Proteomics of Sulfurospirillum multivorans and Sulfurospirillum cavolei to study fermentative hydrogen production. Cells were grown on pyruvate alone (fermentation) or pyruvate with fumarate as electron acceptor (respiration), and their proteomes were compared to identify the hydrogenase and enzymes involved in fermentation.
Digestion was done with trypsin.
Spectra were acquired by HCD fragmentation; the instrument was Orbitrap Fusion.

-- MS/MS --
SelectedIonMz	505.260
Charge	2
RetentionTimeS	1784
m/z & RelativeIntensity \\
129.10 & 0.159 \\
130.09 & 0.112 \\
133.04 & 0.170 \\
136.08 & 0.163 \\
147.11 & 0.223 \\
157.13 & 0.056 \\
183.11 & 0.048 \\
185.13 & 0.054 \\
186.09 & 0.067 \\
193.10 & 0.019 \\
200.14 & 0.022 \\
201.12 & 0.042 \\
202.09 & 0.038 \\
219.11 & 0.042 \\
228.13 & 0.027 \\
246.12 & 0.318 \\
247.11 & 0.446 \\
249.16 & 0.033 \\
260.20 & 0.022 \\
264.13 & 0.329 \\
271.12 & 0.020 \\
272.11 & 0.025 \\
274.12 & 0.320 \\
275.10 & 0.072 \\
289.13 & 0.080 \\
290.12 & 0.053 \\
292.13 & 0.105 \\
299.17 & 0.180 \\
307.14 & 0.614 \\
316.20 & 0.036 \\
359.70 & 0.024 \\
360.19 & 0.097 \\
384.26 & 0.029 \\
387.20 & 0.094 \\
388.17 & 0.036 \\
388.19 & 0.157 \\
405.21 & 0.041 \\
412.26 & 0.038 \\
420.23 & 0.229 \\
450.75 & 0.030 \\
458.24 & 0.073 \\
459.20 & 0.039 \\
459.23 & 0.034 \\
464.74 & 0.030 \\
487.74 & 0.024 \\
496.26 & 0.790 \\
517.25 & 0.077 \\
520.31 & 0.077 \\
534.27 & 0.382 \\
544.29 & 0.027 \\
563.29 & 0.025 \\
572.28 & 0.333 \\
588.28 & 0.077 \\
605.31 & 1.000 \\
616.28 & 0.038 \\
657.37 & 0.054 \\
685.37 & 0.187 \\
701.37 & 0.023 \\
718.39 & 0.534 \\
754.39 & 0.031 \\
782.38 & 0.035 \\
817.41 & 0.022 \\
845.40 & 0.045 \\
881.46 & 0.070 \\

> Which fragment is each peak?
{"y1-H2O+": 129.10, "y1-NH3+": 130.09, "immonium C(cam)": 133.04, "immonium Y": 136.08, "y1+": 147.11, "int. IA-CO": 157.13, "int. IA": 185.13, "int. AN": 186.09, "int. NL-CO": 200.14, "int. NL": 228.13, "a2+": 264.13, "b2-H2O+": 274.12, "b2-NH3+": 275.10, "y2-H2O+": 289.13, "y2-NH3+": 290.12, "b2+": 292.13, "int. IAN": 299.17, "y2+": 307.14, "y6++": 359.70, "b3-H2O+": 387.20, "int. NLC[Carbamidomethyl]": 388.17, "b3-NH3+": 388.19, "b3+": 405.21, "int. IANL": 412.26, "y3+": 420.23, "b4-H2O+": 458.24, "int. ANLC[Carbamidomethyl]": 459.20, "b4-NH3+": 459.23, "p-H2O++": 496.26, "y4-NH3+": 517.25, "y4+": 534.27, "b5-H2O+": 572.28, "y5-NH3+": 588.28, "y5+": 605.31, "b6-H2O+": 685.37, "y6-NH3+": 701.37, "y6+": 718.39, "b7-H2O+": 845.40, "y7+": 881.46}

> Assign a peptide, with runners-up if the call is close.
* QYIANLC[Carbamidomethyl]K: 0.99

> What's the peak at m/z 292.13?
The peak at m/z 292.13 is the ion b2+, which here means the first 2 residues (QY), charge 1+.

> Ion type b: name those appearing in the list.
b2 and b3.

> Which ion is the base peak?
Peak m/z 605.31 -> y5+: the last 5 residues (ANLCK), charge 1+.